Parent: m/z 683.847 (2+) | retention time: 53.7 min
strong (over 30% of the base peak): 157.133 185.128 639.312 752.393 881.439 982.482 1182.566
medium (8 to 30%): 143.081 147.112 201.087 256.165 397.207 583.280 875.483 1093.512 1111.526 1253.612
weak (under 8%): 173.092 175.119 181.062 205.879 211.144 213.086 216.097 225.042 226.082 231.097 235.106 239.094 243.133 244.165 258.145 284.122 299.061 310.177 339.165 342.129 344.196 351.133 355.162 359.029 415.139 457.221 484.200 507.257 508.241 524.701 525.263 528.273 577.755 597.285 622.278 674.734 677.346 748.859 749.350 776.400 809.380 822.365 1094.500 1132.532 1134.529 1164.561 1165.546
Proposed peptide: IAAETELNQSYK
Match probability: 99%
Modifications: none
Cleavages seen: 11 of 11
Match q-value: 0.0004
Precursor neutral mass: 1365.679 Da
Fragment ions:
| m/z | ion |
|---|---|
| 143.081 | int(AA) |
| 147.112 | y1 |
| 157.133 | a2 |
| 173.092 | int(AE-CO) |
| 185.128 | b2 |
| 201.087 | int(AE) |
| 213.086 | int(ET-H2O) |
| 216.097 | int(QS) |
| 231.097 | int(ET) |
| 243.133 | int(EL) |
| 256.165 | b3 |
| 310.177 | y2 |
| 397.207 | y3 |
| 507.257 | y4-H2O |
| 508.241 | y4-NH3 |
| 525.263 | y4 |
| 583.280 | y10-NH3++ |
| 597.285 | b6-H2O |
| 622.278 | y5-NH3 |
| 639.312 | y5 |
| 752.393 | y6 |
| 881.439 | y7 |
| 982.482 | y8 |
| 1093.512 | y9-H2O |
| 1094.500 | y9-NH3 |
| 1111.526 | y9 |
| 1164.561 | y10-H2O |
| 1165.546 | y10-NH3 |
| 1182.566 | y10 |
| 1253.612 | y11 |

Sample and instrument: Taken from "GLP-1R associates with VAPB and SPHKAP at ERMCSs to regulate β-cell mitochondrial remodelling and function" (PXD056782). The sample was sourced from Rattus norvegicus. Recorded for this sample: material: beta cell line (insulinoma cells); extract: anti-FLAG co-immunoprecipitate, on-bead tryptic digest. Digest: trypsin. Instrument used: Q Exactive. Fragmentation used: HCD.